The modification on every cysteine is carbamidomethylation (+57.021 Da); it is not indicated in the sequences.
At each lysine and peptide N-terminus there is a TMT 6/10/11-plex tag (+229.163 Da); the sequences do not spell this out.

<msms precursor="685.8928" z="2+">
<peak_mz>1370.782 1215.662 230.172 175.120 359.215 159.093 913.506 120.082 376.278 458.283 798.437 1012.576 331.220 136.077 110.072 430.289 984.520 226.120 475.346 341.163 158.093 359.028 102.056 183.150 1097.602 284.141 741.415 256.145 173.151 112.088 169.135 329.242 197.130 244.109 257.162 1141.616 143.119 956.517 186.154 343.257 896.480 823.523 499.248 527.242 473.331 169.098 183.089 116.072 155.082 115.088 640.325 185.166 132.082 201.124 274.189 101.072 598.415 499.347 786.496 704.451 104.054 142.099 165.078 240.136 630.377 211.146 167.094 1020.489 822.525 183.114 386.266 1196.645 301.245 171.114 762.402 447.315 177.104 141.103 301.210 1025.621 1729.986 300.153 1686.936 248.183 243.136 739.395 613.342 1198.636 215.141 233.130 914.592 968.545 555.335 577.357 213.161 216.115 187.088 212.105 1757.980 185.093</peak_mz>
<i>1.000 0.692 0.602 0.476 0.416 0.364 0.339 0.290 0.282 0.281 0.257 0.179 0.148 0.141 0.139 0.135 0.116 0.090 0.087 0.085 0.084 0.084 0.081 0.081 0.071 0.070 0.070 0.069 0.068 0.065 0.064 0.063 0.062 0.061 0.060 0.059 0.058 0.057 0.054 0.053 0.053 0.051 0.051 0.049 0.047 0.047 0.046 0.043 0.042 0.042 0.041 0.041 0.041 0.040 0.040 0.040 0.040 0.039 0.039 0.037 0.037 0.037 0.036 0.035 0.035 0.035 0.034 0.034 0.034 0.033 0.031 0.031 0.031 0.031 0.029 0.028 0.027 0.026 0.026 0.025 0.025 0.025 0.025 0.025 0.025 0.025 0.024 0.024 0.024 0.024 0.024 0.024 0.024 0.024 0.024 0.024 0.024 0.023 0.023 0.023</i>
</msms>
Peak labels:
175.120,y1 +R
274.189,y2 +V
630.377,y5 +GWL
913.506,y7 +PW
1012.576,y8 +V
359.215,b1 +E
458.283,b2 +V
555.335,b3 +P
741.415,b4 +W
798.437,b5 +G
984.520,b6 +W
1097.602,b7 +L
158.093,y1-NH3
257.162,y2-NH3
613.342,y5-NH3
896.480,y7-NH3
331.220,a1
430.289,a2
956.517,a6
1370.782,prec
341.163,int. PWG
527.242,int. PWGW
640.325,int. PWGWL
739.395,int. PWGWLV
102.056,imm(E)
112.088,imm(R-NH3)
159.093,imm(W)
230.172,tag ion
Sequence: EVPWGWLVR (prob. 99%)
Modified residues: only the fixed ones; Molecular formula: C64[13C]4H100N15[15N]O14; Theoretical neutral mass: 1369.7709 Da; Cleavages seen: 8 of 8; Protein match: Cytochrome b (qcrB, Q0K6A6); Taxon: Cupriavidus necator; Observed mass: 1369.771 Da; Residues the ladder does not order: none

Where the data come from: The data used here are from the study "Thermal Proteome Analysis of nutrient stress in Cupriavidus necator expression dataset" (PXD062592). The biological material was derived from Cupriavidus necator H16. Experimental condition: strain: H16; material: cells. Proteins were subjected to digestion with trypsin. Instrument: Q Exactive. Multiply charged fragments may be listed at their singly charged m/z, since the data were charge-deconvoluted.